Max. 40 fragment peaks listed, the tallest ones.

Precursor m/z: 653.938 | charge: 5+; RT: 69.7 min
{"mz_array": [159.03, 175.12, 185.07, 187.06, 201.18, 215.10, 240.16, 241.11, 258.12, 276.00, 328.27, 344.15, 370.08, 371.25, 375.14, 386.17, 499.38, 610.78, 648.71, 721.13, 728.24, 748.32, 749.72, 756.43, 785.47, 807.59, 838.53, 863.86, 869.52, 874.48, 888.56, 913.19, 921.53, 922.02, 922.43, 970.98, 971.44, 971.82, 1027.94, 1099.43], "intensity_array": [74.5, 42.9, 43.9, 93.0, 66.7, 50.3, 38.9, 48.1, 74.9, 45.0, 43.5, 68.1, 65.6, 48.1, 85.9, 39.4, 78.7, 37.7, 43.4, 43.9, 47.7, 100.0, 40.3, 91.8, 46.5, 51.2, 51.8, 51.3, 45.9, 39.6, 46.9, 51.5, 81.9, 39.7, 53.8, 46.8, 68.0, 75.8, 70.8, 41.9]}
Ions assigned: 807.59 [y13++], 863.86 [y14++ +L], 921.53 [y15++ +D], 971.44 [y16++ +V], 1027.94 [y17++ +L], 258.12 [b2 +TR], 499.38 [b4 +LQ], 756.43 [b6 +QE], 869.52 [b7 +L], 1099.43 [b9 +DD]
Matches:
* TRLQQELDDLLVDLDHQRQSAC(+57.02)NLEKK (prob. 90%)
Chemical formula: C136H229N43O48S | Precursor neutral mass: 3264.654 Da | Residues whose order the peaks leave open: T1-R2, L3-Q4, Q5-E6, D15-K27

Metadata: Organism: Homo sapiens. Sample details: strain: U2OS; material: cell lysate immunoprecipitate; treatment: neocarzinostatin; time: 2 h; antibody: control IgG; extract: immunoprecipitation, on-bead digestion. Proteolysis was carried out with trypsin. The measurements used Orbitrap Fusion Lumos as the mass spectrometer and HCD for fragmentation. Fragment tolerance: 0.5 m/z.